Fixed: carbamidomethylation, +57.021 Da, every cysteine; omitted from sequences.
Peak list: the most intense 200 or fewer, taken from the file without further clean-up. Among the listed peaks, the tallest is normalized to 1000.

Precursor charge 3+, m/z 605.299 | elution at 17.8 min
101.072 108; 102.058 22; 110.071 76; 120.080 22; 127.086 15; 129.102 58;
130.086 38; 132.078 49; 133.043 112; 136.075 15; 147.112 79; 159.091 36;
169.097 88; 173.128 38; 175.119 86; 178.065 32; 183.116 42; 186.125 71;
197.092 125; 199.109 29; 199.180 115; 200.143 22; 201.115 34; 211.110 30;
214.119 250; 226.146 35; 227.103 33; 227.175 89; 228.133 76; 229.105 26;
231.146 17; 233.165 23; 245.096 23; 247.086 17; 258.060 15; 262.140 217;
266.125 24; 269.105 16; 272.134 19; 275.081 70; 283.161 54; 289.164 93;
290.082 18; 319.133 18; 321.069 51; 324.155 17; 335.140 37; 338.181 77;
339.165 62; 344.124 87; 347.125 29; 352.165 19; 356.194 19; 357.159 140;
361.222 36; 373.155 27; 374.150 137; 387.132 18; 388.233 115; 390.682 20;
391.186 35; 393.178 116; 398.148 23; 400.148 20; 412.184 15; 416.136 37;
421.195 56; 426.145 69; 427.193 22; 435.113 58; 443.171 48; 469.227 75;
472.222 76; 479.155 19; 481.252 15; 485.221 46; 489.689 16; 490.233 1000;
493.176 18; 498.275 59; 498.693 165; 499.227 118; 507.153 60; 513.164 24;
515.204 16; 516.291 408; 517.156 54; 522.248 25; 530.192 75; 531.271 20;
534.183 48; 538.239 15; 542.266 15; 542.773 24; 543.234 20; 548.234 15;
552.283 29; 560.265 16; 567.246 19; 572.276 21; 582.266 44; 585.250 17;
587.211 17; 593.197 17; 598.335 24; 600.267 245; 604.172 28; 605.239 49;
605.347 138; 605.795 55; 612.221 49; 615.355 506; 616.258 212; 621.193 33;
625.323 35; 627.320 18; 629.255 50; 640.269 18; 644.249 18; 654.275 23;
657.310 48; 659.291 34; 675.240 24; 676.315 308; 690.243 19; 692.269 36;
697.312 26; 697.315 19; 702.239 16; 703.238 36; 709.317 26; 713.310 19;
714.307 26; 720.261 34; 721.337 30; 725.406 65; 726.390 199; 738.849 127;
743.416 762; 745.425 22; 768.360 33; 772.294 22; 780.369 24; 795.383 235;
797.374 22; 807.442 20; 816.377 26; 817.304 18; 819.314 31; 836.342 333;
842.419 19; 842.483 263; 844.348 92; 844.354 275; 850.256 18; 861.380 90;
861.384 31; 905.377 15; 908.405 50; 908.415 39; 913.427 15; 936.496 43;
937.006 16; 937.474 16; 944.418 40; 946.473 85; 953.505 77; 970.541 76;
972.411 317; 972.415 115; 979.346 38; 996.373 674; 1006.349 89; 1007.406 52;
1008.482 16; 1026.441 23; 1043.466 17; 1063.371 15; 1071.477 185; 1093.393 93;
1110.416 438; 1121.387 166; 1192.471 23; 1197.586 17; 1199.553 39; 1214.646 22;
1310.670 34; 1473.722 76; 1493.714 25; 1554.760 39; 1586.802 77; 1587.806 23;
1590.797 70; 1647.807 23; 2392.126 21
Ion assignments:
y1 175.119
y2 289.164
y3 388.233
y4 516.291
y5 615.355
y6 743.416
y7 842.483
y8 970.541
y12^2 738.849
b3 338.181
b4 469.227
b5 616.258
b6 713.310
b6^2 357.159
b7 844.354
b8 972.411
b9 1071.477
b10 1199.553
b10^2 600.267
y2-NH3 272.134
y4-H2O 498.275
y5-NH3 598.335
y6-NH3 726.390
y8-NH3 953.505
y9-NH3^2 542.773
b2-H2O 183.116
b8-CH4SO 908.415
a2 173.128
a8 944.418
internal QVQ 356.194
imm(Q) 101.072
imm(H) 110.071
Rank 1: TVHMM(ox)PMQVQVQVNR 50%; TVHM(ox)MPMQVQVQVNR 45%
Organism: Homo sapiens

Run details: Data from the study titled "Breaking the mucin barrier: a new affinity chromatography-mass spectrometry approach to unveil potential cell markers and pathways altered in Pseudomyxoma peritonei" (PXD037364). The study covers Homo sapiens and Trypanosoma cruzi cruzi. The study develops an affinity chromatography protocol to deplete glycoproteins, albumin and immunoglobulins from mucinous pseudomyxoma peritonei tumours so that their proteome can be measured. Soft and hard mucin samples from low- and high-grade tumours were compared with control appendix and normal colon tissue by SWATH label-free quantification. Cleaved with trypsin. Analysis was carried out on TripleTOF 6600.